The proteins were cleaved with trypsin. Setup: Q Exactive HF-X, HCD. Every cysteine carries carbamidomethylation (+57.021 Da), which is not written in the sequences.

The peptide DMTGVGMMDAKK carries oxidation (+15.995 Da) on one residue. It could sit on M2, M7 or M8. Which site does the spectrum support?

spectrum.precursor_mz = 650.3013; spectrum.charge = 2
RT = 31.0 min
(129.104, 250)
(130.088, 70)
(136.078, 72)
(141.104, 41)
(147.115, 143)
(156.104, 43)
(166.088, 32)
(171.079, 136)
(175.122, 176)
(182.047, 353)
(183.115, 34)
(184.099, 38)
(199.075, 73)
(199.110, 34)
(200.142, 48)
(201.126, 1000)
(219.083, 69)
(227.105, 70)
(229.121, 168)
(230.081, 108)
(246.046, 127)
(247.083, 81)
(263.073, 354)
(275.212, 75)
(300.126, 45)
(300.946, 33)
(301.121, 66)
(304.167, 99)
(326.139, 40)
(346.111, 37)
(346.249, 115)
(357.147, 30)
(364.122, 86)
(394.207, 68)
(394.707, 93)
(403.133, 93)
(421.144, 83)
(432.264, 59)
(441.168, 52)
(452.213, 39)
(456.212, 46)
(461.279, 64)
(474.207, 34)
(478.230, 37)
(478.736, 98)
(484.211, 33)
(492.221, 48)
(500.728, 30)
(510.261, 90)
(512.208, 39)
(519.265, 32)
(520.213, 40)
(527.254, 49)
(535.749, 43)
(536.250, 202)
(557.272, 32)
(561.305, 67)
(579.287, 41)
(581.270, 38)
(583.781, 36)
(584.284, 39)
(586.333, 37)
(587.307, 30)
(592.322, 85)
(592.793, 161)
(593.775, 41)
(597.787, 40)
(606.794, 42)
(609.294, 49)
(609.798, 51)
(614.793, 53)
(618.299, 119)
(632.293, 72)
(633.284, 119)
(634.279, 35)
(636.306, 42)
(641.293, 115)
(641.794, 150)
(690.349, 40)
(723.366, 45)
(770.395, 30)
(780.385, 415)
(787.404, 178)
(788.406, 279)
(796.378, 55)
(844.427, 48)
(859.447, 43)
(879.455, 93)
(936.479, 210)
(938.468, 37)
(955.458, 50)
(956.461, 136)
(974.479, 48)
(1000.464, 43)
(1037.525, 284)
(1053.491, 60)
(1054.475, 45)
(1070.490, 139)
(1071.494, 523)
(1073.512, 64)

M2, not M7, is consistent with b_2 at 263.073, y_7 at 780.385 and y_10 at 1037.525. With the modification on M2 there is a fit to b_2 at 263.073, y_7 at 780.385 and y_10 at 1037.525; with it on M8 there is not. Site assignment: M2 (DM[+15.9949]TGVGMMDAKK).

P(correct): 0.99
Fragment annotation:
* 147.12 = y_1
* 275.21 = y_2
* 346.25 = y_3
* 461.28 = y_4
* 592.32 = y_5
* 723.37 = y_6
* 780.39 = y_7
* 879.46 = y_8
* 936.48 = y_9
* 1037.53 = y_10
* 519.27 = y_10²⁺
* 263.07 = b_2
* 364.12 = b_3
* 421.14 = b_4
* 520.21 = b_5
* 129.10 = y_1-H2O
* 130.09 = y_1-NH3
* 510.26 = y_10-H2O²⁺
* 583.78 = y_11-H2O²⁺
* 199.08 = b_2-CH4SO
* 300.13 = b_3-CH4SO
* 346.11 = b_3-H2O
* 357.15 = b_4-CH4SO
* 403.13 = b_4-H2O
* 456.21 = b_5-CH4SO
* 492.22 = a_5
* 618.30 = precursor-CH4SO²⁺
* 641.29 = precursor-H2O²⁺
* 584.28 = y_11-H2O²⁺ isotope
* 641.79 = precursor-H2O²⁺ isotope